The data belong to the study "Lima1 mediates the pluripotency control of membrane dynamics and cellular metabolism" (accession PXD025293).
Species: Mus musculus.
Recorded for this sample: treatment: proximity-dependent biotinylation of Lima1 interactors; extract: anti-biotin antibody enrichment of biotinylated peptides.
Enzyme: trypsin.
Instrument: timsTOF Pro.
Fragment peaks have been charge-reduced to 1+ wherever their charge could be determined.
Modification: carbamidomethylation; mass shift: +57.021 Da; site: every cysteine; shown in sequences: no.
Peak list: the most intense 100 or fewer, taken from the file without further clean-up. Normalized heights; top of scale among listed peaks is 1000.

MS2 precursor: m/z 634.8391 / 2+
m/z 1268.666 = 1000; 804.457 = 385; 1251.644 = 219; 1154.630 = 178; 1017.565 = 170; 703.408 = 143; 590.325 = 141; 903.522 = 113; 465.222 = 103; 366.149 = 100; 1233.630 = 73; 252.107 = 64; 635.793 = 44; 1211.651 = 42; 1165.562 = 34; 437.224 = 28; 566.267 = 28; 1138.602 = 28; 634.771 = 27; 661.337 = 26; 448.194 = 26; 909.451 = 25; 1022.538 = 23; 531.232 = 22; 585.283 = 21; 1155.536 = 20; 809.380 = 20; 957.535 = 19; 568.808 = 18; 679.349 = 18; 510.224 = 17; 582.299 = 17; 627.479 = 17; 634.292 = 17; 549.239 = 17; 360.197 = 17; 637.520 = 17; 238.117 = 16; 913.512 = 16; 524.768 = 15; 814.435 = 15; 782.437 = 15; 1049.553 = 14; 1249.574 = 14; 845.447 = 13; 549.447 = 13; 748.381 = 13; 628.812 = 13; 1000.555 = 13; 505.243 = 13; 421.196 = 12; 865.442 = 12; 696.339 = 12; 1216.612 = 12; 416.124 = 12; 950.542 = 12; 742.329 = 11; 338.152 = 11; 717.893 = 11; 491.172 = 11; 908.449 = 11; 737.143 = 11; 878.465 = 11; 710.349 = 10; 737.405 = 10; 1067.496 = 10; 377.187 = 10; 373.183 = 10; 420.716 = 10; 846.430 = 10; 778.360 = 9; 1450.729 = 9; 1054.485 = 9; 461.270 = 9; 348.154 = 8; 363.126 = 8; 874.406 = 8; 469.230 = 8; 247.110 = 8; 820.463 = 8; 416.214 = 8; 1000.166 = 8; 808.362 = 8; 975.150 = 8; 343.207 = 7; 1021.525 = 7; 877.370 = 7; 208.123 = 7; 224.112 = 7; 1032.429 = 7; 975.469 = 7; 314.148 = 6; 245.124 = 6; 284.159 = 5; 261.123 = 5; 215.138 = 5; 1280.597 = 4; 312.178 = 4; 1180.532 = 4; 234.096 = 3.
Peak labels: 590.325 (y5); 703.408 (y6); 804.457 (y7); 903.522 (y8); 1017.565 (y9); 1154.630 (y10); 1211.651 (y11); 252.107 (b3); 366.149 (b4); 465.222 (b5); 566.267 (b6); 679.349 (b7); 245.124 (y2-NH3); 373.183 (y3-NH3); 343.207 (y6-H2O^2); 568.808 (y10-H2O^2); 234.096 (b3-H2O); 448.194 (b5-NH3); 549.239 (b6-NH3); 661.337 (b7-H2O); 748.381 (b8-H2O); 224.112 (a3); 437.224 (a5); 1268.666 (precursor); 215.138 (TI internal); 416.214 (SLQS internal)
Possible sequences:
* GGHNVTISLQSR (confidence 0.99)
Mods: none
Intensity explained: 68%
Bond coverage: 7 of 11
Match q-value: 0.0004
Taxon: Mus musculus
Specificity: one end was not made by the enzyme
Order not fixed by the main ion series: S8-R12